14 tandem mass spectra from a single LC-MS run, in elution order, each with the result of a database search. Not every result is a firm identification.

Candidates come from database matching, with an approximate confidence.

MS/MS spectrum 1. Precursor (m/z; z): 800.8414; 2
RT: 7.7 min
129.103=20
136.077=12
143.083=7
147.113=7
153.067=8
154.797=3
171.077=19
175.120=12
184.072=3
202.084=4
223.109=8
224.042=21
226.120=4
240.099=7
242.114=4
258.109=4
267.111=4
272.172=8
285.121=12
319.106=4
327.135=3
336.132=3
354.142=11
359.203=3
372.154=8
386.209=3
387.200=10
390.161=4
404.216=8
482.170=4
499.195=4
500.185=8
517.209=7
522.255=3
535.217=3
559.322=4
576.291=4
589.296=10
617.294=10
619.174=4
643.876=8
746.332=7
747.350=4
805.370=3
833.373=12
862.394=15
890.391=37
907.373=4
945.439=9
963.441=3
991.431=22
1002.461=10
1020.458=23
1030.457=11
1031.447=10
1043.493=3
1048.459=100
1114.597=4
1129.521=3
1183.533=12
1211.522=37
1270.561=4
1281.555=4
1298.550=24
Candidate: GGSTSYGTGSETES[Formyl]PR [75%]; else GGSTSYGTGSET[Formyl]ESPR [10%]; else none of these [15%]
The site of the modification is ambiguous.
Interpreted peaks under the best match: y(10) (1048.459), y(11) (1211.522), y(8) (890.391), y(12) (1298.550), y(9) (991.431), b(4)-18 (285.121), y(7) (833.373), y(1) (175.120), immonium Y (136.077), y(10)-18 (1030.457), y(10)-17 (1031.447), y(3) (387.200), y(5) (617.294), y(2) (272.172), b(5)-18 (372.154), y(6) (746.332), b(3) (202.084), b(5) (390.161), b(3)-18 (184.072), b(6)-18 (535.217)

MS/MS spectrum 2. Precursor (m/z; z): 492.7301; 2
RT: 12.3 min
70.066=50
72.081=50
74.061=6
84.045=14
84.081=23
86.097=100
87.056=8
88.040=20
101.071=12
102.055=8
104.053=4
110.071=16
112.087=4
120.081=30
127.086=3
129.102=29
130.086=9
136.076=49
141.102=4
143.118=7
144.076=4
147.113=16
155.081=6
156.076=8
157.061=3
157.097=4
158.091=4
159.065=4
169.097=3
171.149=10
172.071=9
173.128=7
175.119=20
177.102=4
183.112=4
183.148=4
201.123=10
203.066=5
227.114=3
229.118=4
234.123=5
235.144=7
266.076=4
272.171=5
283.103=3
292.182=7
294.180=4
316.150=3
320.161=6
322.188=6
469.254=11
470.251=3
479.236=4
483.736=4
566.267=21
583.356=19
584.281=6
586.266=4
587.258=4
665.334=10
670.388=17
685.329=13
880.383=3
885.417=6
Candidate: NGQTDFFR [99%]
Bonds covered: 6 of 7
Interpreted peaks: immonium F (120.081), y(4)-18 (566.267), immonium D (88.040), y(1) (175.119), immonium Q-17 (84.045), y(5) (685.329), immonium Q (101.071), y(3) (469.254), b(2) (172.071), a(1) (87.056), y(4) (584.281), immonium T (74.061), y(2) (322.188), a(2) (144.076), immonium R-17 (112.087), y(1)-17 (158.091), b(3)-17 (283.103)

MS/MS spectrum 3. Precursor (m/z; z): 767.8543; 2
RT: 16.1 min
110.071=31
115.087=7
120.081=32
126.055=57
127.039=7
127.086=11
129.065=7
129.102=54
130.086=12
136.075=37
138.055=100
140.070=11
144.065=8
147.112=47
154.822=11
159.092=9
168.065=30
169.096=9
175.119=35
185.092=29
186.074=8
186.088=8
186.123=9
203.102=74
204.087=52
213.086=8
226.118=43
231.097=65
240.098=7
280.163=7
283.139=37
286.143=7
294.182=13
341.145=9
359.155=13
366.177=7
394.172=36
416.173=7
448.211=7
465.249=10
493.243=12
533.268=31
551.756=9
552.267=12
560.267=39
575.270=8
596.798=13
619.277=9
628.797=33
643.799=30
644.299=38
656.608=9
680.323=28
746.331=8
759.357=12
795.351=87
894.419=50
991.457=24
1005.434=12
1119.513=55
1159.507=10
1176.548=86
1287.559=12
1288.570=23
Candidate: TEQGPQVDET[Formyl]QFK [85%]; else none of these [15%]
Bonds covered: 8 of 12
Interpreted peaks: y(6) (795.351), y(10) (1176.548), a(2) (203.102), b(2) (231.097), y(1)-18 (129.102), y(7) (894.419), y(1) (147.112), internal PQ (226.118), y(9)(2+) (560.267), y(11)-17(2+) (644.299), internal QGP (283.139), immonium F (120.081), y(4)-18 (533.268), y(11)-18(2+) (643.799), y(5) (680.323), y(2) (294.182), b(3) (359.155), y(1)-17 (130.086), y(9)-17(2+) (551.756), b(3)-18 (341.145), internal QG (186.088), b(2)-18 (213.086), b(4) (416.173)

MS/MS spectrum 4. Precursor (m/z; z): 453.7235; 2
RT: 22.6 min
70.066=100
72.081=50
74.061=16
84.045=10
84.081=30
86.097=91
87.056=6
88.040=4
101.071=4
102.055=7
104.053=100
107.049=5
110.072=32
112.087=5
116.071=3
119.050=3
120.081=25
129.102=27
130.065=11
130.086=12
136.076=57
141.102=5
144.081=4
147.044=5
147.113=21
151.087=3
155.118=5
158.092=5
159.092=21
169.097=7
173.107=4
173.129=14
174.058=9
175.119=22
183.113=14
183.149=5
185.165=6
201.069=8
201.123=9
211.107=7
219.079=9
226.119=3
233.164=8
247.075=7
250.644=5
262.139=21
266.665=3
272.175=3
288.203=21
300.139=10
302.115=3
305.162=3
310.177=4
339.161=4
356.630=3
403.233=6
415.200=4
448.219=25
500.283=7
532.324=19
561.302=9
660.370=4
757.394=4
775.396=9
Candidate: MS[Formyl]VIWDK [75%]; else none of these [25%]
Interpreted peaks: immonium M (104.053), immonium L/I (86.097), immonium V (72.081), immonium K-17 (84.081), y(1)-18 (129.102), y(3) (448.219), y(1) (147.113), immonium W (159.092), y(2) (262.139), y(1)-17 (130.086), y(4) (561.302), a(2) (219.079), y(6) (775.396), b(2) (247.075), y(5) (660.370), immonium D (88.040), y(6)-18 (757.394), internal IWD (415.200)

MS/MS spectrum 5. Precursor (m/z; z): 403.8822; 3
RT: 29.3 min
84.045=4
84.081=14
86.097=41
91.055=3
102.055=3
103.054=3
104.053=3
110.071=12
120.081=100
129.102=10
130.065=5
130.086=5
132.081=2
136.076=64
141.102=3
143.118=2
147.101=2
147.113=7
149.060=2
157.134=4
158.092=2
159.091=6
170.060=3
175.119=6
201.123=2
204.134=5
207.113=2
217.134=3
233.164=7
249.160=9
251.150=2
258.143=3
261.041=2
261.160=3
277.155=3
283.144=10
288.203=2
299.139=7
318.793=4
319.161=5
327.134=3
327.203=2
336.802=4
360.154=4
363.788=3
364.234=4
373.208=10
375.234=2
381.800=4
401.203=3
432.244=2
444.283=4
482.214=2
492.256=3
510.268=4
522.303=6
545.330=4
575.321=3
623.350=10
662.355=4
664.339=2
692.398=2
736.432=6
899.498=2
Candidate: FYYLIHPT[Formyl]K [75%]; else none of these [25%]
Interpreted peaks: immonium F (120.081), immonium Y (136.076), immonium L/I (86.097), immonium K-17 (84.081), immonium H (110.071), a(2) (283.144), y(3) (373.208), y(1)-18 (129.102), y(5) (623.350), internal YL-28 (249.160), internal YY-28 (299.139), y(1) (147.113), y(6) (736.432), y(1)-17 (130.086), y(4) (510.268), internal LIH (364.234), internal YL (277.155), y(2)-18 (258.143), internal YY (327.134), y(4)-18 (492.256), internal IH (251.150), y(7) (899.498)

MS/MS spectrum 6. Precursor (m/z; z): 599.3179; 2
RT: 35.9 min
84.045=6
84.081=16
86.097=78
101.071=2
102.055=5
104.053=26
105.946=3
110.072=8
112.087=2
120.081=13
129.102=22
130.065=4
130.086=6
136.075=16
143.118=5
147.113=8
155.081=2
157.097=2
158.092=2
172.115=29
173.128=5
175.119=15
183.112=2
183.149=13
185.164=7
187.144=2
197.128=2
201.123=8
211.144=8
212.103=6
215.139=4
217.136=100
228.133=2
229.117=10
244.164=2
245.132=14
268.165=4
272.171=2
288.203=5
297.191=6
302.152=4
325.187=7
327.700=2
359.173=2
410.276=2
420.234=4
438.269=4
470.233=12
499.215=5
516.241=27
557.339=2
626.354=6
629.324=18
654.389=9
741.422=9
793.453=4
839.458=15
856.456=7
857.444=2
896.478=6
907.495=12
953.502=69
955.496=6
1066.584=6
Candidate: MIGGPILPS[Formyl]ER [85%]; else none of these [15%]
Bonds covered: 7 of 10
Interpreted peaks: a(2) (217.136), immonium L/I (86.097), y(9) (953.502), y(4) (516.241), immonium M (104.053), y(5) (629.324), y(7) (839.458), y(1) (175.119), b(2) (245.132), internal PI-28 (183.149), internal PI (211.144), internal IGGP (325.187), y(10) (1066.584), y(8) (896.478), immonium E-18 (84.045), internal GGP (212.103), immonium E (102.055), y(4)-17 (499.215), b(3) (302.152), internal GPI (268.165), y(7)(2+) (420.234), internal GP (155.081), immonium R-17 (112.087), y(1)-17 (158.092), b(4) (359.173), internal IGG (228.133)

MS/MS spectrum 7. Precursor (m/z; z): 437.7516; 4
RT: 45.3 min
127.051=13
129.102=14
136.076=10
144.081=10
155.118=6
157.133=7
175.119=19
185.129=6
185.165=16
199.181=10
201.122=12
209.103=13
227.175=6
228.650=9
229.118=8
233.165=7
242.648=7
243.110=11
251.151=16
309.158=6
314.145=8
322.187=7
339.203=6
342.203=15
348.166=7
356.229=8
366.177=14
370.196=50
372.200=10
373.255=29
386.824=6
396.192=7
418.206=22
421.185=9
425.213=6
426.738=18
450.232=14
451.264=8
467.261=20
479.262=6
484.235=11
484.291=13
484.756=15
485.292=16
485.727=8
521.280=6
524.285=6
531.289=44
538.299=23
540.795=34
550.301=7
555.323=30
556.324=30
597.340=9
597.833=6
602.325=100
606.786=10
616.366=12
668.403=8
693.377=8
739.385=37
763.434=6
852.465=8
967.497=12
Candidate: KLNQALLDLHALGS[Formyl]AR [85%]; else none of these [15%]
Bonds covered: 11 of 15
Interpreted peaks: y(6) (602.325), y(7)(2+) (370.196), y(5) (531.289), y(7) (739.385), y(10)(2+) (540.795), b(5) (555.323), b(5)-17 (538.299), y(4) (418.206), b(4)-17 (467.261), y(1) (175.119), y(8)(2+) (426.738), internal LH (251.151), internal LLD (342.203), internal DLH (366.177), internal HA (209.103), b(4) (484.291), internal LD-28 (201.122), y(9) (967.497), internal NQ (243.110), internal LL-28 (199.181), y(11)(2+) (597.340), b(6) (668.403), y(8) (852.465), internal NQA (314.145), b(3) (356.229), internal LD (229.118), internal LHA (322.187), b(4)(2+) (242.648), internal AL-28 (157.133), internal LDLH (479.262), internal AL (185.129), b(3)-17 (339.203), internal LL (227.175)

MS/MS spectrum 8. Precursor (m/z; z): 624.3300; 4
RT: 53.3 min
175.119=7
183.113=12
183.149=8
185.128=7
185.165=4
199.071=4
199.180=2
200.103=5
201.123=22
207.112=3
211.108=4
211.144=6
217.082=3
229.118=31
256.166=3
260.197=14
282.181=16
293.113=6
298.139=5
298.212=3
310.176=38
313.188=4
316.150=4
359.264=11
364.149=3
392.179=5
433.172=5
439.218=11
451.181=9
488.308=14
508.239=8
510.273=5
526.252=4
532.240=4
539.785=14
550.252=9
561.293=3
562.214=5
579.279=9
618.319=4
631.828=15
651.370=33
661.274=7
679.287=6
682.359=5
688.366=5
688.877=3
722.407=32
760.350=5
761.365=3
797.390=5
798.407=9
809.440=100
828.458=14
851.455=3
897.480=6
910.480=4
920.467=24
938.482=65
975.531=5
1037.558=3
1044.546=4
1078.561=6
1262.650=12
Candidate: unidentified

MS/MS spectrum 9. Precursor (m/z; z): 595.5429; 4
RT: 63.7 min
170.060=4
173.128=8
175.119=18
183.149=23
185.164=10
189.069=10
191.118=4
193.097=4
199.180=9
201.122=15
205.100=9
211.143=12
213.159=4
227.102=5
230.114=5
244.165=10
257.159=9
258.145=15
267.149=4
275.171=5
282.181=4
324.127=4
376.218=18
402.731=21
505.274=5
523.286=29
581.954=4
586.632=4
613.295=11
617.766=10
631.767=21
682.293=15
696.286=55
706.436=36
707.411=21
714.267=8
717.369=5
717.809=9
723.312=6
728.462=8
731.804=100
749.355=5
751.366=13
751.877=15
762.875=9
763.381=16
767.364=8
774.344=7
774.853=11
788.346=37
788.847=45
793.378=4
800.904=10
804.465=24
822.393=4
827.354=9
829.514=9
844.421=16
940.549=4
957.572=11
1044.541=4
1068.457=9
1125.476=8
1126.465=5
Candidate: KGDTFS[Formyl]C[Propionamide]MVGHEALPLAFTQK [60%]; else KGDT[Formyl]FSC[Propionamide]MVGHEALPLAFTQK [25%]; else none of these [15%]
The site of the modification is ambiguous.
Interpreted peaks under the best match: b(13)(2+) (731.804), b(12)(2+) (696.286), b(14)(2+) M+1 (788.847), b(14)(2+) (788.346), y(4) (523.286), y(7) (804.465), internal LP-28 (183.149), y(6) (707.411), y(7)(2+) (402.731), b(11)(2+) (631.767), y(3) (376.218), y(2)-17 (258.145), internal LP (211.143), b(9) (1068.457), y(2)-18 (257.159), b(10) (1125.476), y(2) (275.171), y(4)-18 (505.274), internal TQ (230.114), internal GHE (324.127), internal ALP (282.181)

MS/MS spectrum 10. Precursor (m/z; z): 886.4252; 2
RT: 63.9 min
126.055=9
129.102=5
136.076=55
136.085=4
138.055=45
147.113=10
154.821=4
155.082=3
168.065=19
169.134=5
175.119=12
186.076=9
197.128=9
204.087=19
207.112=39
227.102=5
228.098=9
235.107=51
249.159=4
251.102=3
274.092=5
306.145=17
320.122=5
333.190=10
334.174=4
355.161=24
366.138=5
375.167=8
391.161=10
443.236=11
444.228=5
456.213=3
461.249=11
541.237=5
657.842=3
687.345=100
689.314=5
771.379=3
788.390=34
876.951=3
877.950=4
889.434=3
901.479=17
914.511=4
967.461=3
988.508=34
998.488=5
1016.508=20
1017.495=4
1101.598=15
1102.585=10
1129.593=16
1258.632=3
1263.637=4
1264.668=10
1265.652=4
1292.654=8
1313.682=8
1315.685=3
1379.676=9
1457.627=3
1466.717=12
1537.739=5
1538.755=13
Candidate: YAASSYLS[Formyl]LTPEQWK [80%]; else YAASS[Formyl]YLSLTPEQWK [10%]
The site of the modification is ambiguous.
Interpreted peaks under the best match: y(5) (687.345), immonium Y (136.076), b(2) (235.107), a(2) (207.112), y(6) (788.390), internal PEQ (355.161), y(8) (1016.508), y(7) (901.479), b(3) (306.145), y(9) (1129.593), y(12) (1466.717), y(3)-18 (443.236), y(3) (461.249), y(2) (333.190), y(1) (147.113), y(11) (1379.676), y(10) (1292.654), b(4)-18 (375.167), y(1)-18 (129.102), internal PE (227.102), internal PEQW (541.237), y(3)-17 (444.228), y(8)-18 (998.488), y(13) (1537.739), internal SY (251.102), y(6)-17 (771.379)

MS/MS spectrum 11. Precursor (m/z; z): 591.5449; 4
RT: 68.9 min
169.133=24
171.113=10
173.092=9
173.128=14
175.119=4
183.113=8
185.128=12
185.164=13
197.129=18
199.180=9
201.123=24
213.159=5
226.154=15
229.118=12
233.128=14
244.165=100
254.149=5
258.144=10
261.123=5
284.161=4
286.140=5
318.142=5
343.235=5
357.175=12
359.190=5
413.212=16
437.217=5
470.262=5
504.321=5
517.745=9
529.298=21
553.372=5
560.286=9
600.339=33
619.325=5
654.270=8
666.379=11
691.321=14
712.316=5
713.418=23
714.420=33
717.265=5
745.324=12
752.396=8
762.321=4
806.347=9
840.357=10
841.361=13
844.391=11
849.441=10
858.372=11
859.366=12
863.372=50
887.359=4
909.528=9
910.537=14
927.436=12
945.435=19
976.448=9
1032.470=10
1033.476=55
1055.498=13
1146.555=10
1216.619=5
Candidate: ALC[Propionamide]DRDVTVTAIGIGDMFHEK via the M+1 peak [99%]
Bonds covered: 12 of 20
Interpreted peaks: y(9) (1033.476), y(7) (863.372), b(8) (945.435), y(3) (413.212), y(5) (691.321), b(6) (745.324), b(2) (185.128), b(8)-18 (927.436), b(7) (844.391), y(10) (1146.555), y(2)-18 (258.144), y(8) (976.448), y(6) (806.347), y(4) (560.286), internal IGD (286.140), b(11) (1216.619)

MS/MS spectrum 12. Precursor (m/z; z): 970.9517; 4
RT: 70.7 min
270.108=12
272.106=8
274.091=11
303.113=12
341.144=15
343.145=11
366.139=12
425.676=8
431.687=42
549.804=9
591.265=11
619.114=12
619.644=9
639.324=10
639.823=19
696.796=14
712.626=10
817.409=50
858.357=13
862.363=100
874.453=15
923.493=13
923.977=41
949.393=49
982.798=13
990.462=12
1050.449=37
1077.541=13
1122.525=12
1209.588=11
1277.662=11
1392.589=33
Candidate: LSAHTHTLSLTDINELVC[Propionamide]GAPGDAPC[Propionamide]ATSPC[Propionamide]GGAGC[Propionamide]R via the M+1 peak [45%]; else LSAHTHTLSLTDIN[Deamidated]ELVC[Propionamide]GAPGDAPC[Propionamide]ATSPC[Propionamide]GGAGC[Propionamide]R [15%]; else none of these [40%]
Either deamidation, or the instrument picked a heavier isotope.
Interpreted peaks under the best match: y(8) (862.363), b(15)(2+) (817.409), y(9) (949.393), y(8)(2+) (431.687), y(10) (1050.449), y(13) (1392.589), b(12)(2+) M+1 (639.823), internal APGD (341.144), y(13)(2+) (696.796), b(17)(2+) (923.493), y(17)-17(2+) (858.357), internal PGD (270.108), internal C[Propionamide]GA (303.113), y(6) (591.265), internal APC[Propionamide] (343.145), b(12) (1277.662), b(12)(2+) (639.324), internal PC[Propionamide] (272.106)

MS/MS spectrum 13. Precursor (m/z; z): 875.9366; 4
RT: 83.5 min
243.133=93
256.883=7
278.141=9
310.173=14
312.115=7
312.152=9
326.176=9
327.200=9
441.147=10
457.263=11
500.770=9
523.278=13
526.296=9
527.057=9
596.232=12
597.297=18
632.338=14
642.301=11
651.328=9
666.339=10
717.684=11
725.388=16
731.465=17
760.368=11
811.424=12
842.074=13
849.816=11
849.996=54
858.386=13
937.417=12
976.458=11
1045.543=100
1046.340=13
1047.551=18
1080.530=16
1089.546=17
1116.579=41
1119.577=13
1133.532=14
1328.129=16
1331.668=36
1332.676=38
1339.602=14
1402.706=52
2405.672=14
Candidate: IESSSASLAN[Deamidated]GHTLDLNC[Propionamide]LVASQAPHTITWYK via the M+1 peak [70%]; else IESSSASLANGHTLDLN[Deamidated]C[Propionamide]LVASQAPHTITWYK via the M+1 peak [15%]; else IESSSASLANGHTLDLNC[Propionamide]LVASQAPHTITWYK via the M+2 peak [5%]
Either deamidation, or the instrument picked a heavier isotope.
Interpreted peaks under the best match: y(8) (1045.543), b(2) (243.133), y(12) (1402.706), y(9) (1116.579), y(11) M+1 (1332.676), y(11) (1331.668), y(4) (597.297), y(2) (310.173), y(8)(2+) (523.278), y(6) (811.424), y(11)(2+) (666.339), b(3)-18 (312.152)

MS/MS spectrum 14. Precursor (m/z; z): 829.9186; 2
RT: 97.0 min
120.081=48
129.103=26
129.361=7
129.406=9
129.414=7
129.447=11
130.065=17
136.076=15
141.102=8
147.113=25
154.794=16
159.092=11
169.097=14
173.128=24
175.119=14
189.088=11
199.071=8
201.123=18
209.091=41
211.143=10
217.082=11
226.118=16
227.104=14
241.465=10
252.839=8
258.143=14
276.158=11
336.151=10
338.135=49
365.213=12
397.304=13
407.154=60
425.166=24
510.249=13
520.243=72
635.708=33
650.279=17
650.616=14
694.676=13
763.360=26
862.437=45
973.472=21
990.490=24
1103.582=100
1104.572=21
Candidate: EPESILQVLS[Formyl]QMEK [85%]; else none of these [15%]
Bonds covered: 8 of 13
Interpreted peaks: y(9) (1103.582), b(3)-18 (338.135), y(7) (862.437), b(2)-18 (209.091), y(1)-18 (129.103), y(6) (763.360), y(1) (147.113), internal SI-28 (173.128), y(8) (990.490), b(4)-18 (425.166), y(8)-17 (973.472), internal SI (201.123), y(5) (650.279), b(2) (227.104), y(2)-18 (258.143), internal ES (217.082), internal ES-28 (189.088), y(2) (276.158), internal ES-18 (199.071)

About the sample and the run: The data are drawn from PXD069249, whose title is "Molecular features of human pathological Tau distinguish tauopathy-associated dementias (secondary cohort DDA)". Species sampled: Homo sapiens. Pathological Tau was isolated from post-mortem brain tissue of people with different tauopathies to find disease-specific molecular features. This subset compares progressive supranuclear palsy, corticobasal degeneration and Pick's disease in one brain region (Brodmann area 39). Recorded for this sample: material: brain tissue, Brodmann area 39; extract: sarkosyl-insoluble fraction; clinical group: progressive supranuclear palsy. For digestion, trypsin was used. Spectra were recorded on Q Exactive HF using HCD fragmentation.